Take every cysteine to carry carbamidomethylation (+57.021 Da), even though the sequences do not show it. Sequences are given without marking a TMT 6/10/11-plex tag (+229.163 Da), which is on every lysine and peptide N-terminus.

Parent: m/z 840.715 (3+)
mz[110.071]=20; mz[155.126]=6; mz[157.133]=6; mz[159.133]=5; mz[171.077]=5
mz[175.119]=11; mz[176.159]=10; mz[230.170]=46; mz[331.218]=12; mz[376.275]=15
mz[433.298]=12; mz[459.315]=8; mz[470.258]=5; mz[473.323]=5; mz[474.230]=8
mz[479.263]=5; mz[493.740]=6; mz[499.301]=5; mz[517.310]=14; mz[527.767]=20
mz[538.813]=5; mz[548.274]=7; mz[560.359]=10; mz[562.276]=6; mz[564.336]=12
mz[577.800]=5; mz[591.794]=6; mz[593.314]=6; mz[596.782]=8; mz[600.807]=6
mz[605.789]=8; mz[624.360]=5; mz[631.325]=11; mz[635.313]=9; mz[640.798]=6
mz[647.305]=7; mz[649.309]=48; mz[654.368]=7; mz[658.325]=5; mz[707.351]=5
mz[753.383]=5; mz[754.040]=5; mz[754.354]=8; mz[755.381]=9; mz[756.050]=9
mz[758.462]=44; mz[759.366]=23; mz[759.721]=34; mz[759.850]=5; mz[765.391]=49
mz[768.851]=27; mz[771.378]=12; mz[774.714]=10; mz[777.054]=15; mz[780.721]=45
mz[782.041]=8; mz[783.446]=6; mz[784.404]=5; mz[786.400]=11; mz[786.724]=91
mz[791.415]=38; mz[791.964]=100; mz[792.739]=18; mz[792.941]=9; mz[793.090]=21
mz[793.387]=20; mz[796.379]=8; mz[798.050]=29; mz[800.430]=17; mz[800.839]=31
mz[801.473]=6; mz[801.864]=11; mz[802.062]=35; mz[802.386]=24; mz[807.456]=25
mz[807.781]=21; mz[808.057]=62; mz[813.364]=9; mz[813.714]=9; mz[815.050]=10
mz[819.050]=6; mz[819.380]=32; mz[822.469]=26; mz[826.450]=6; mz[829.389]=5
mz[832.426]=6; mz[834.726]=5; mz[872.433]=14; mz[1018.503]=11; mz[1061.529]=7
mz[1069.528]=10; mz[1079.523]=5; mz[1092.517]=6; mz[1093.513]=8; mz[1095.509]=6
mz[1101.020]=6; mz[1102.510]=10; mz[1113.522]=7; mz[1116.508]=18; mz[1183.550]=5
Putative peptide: TWHERDQDM[Oxidation]SS[Phospho]PTTM[Oxidation]K
Match confidence: 70%
Alternatives: TWHERDQDM[Oxidation]S[Phospho]SPTTM[Oxidation]K, probability 25%
Too few site-determining ions to place the modification firmly.
Precursor neutral mass: 2519.123 Da
Peak annotations, assuming the first: {"376.275": "y1 +K", "624.360": "y3 +TM[Oxidation]", "822.469": "y5 +PT", "331.218": "b1 +T", "654.368": "b3 +WH", "470.258": "b5^2 +ER", "527.767": "b6^2 +D", "591.794": "b7^2 +Q", "649.309": "b8^2 +D", "459.315": "y2-CH4SO", "560.359": "y3-CH4SO", "758.462": "y5-CH4SO", "765.391": "b4-H2O", "640.798": "b8-NH3^2", "800.839": "b11-H3PO4^2", "808.057": "prec-H3PO4^3", "819.380": "prec-CH4SO^3", "834.726": "prec-H2O^3", "110.071": "H immonium", "230.170": "intact tag"}

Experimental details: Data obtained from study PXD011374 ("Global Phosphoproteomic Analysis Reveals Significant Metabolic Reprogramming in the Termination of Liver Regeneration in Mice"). The specimen is from Mus musculus. Proteins were cut into peptides with trypsin. These are HCD spectra acquired on Q Exactive Plus.